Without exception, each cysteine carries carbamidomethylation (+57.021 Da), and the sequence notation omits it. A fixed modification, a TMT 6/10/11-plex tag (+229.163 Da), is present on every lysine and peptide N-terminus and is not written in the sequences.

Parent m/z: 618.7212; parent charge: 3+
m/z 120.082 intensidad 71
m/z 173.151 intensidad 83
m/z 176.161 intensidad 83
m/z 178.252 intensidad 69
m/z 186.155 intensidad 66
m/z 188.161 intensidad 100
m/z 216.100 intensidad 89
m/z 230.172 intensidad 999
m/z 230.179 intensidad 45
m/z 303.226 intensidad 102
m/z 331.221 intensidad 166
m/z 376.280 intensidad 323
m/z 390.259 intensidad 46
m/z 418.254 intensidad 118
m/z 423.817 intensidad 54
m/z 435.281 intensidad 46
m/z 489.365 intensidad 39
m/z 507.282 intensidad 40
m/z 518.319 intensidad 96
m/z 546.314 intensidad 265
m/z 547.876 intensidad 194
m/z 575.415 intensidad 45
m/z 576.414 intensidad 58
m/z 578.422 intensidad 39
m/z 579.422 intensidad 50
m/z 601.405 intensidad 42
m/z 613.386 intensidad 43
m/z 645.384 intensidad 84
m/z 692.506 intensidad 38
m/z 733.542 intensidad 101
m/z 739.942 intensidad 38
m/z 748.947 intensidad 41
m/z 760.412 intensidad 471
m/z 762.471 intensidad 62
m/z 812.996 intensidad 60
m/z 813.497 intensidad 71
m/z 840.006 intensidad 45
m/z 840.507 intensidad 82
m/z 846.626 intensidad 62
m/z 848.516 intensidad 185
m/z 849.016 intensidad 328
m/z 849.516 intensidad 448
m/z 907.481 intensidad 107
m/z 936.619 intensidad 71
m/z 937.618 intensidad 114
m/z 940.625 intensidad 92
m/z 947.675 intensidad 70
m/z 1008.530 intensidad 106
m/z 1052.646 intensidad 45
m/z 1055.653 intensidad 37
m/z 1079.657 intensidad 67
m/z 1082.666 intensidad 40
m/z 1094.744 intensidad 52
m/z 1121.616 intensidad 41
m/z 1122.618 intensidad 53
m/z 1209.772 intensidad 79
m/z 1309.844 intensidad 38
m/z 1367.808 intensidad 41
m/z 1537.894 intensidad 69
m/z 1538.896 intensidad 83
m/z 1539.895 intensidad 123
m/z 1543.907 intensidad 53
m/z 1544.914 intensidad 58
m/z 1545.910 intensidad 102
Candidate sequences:
- TSQVDFTLKK (firm)
Chemical formula: C76[13C]12H147N16[15N]3O23
Calculated mass: 1853.1231 Da
Intensity explained: 54%
Cleavages seen: 9 of 9
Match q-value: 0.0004
Measured neutral mass: 1853.142 Da
Assigned peaks:
m/z 120.082 intensidad 71 "imm(F)"
m/z 173.151 intensidad 83 "?"
m/z 176.161 intensidad 83 "?"
m/z 178.252 intensidad 69 "?"
m/z 186.155 intensidad 66 "?"
m/z 188.161 intensidad 100 "?"
m/z 216.100 intensidad 89 "?"
m/z 230.172 intensidad 999 "tag ion"
m/z 230.179 intensidad 45 "?"
m/z 303.226 intensidad 102 "a1"
m/z 331.221 intensidad 166 "b1"
m/z 376.280 intensidad 323 "y1"
m/z 390.259 intensidad 46 "a2"
m/z 418.254 intensidad 118 "b2"
m/z 423.817 intensidad 54 "y3^2"
m/z 435.281 intensidad 46 "?"
m/z 489.365 intensidad 39 "?"
m/z 507.282 intensidad 40 "?"
m/z 518.319 intensidad 96 "a3"
m/z 546.314 intensidad 265 "b3"
m/z 547.876 intensidad 194 "y5^2"
m/z 575.415 intensidad 45 "?"
m/z 576.414 intensidad 58 "?"
m/z 578.422 intensidad 39 "?"
m/z 579.422 intensidad 50 "?"
m/z 601.405 intensidad 42 "?"
m/z 613.386 intensidad 43 "?"
m/z 645.384 intensidad 84 "b4"
m/z 692.506 intensidad 38 "?"
m/z 733.542 intensidad 101 "y2"
m/z 739.942 intensidad 38 "b9^2"
m/z 748.947 intensidad 41 "?"
m/z 760.412 intensidad 471 "b5"
m/z 762.471 intensidad 62 "y9^2"
m/z 812.996 intensidad 60 "?"
m/z 813.497 intensidad 71 "?"
m/z 840.006 intensidad 45 "?"
m/z 840.507 intensidad 82 "?"
m/z 846.626 intensidad 62 "y3"
m/z 848.516 intensidad 185 "?"
m/z 849.016 intensidad 328 "?"
m/z 849.516 intensidad 448 "?"
m/z 907.481 intensidad 107 "b6"
m/z 936.619 intensidad 71 "?"
m/z 937.618 intensidad 114 "?"
m/z 940.625 intensidad 92 "?"
m/z 947.675 intensidad 70 "y4"
m/z 1008.530 intensidad 106 "b7"
m/z 1052.646 intensidad 45 "?"
m/z 1055.653 intensidad 37 "?"
m/z 1079.657 intensidad 67 "?"
m/z 1082.666 intensidad 40 "?"
m/z 1094.744 intensidad 52 "y5"
m/z 1121.616 intensidad 41 "b8"
m/z 1122.618 intensidad 53 "b8 iso1"
m/z 1209.772 intensidad 79 "y6"
m/z 1309.844 intensidad 38 "?"
m/z 1367.808 intensidad 41 "?"
m/z 1537.894 intensidad 69 "?"
m/z 1538.896 intensidad 83 "?"
m/z 1539.895 intensidad 123 "?"
m/z 1543.907 intensidad 53 "?"
m/z 1544.914 intensidad 58 "?"
m/z 1545.910 intensidad 102 "?"

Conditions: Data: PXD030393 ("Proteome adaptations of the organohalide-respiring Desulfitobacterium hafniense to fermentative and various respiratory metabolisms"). Sample: Desulfitobacterium hafniense DCB-2. Sample details: strain: DCB-2; material: cells; extract: OFF-Gel peptide fraction; fraction: 12. Digestion: trypsin. The instrument in this experiment was Orbitrap Fusion Lumos; ions were fragmented by HCD.